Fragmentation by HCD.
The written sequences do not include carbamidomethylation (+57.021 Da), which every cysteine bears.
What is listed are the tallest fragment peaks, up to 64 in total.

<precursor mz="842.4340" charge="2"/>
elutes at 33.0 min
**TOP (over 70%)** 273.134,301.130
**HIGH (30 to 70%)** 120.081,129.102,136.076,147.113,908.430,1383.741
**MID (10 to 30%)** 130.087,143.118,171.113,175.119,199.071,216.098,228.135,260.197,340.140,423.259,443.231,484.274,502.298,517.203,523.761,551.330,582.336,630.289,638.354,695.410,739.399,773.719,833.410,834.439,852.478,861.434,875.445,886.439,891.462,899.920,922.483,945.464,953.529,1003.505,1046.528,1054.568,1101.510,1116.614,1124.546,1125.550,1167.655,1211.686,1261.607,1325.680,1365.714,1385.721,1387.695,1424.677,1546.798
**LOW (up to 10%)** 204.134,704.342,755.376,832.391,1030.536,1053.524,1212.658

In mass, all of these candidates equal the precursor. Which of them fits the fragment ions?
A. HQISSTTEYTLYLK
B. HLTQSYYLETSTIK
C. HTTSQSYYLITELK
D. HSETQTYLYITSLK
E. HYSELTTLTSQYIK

Selected: E, HYSELTTLTSQYIK. How many b and y ions does each candidate match? 8 for A, 4 for B, 4 for C, 4 for D and 20 for E.

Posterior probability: 0.99
Peaks accounted for:
y1-H2O 129.102
y1-NH3 130.087
imm(Y) 136.076
y1 147.113
int. SQ 216.098
y2 260.197
a2 273.134
b2 301.130
y3 423.259
b4 517.203
b9^2+ 523.761
b5 630.289
y5 638.354
y6 739.399
b7 832.391
y7 852.478
b8 945.464
y8 953.529
b9 1046.528
y9 1054.568
y10 1167.655
b11 1261.607
y12-H2O 1365.714
y12 1383.741
b12 1424.677
y13 1546.798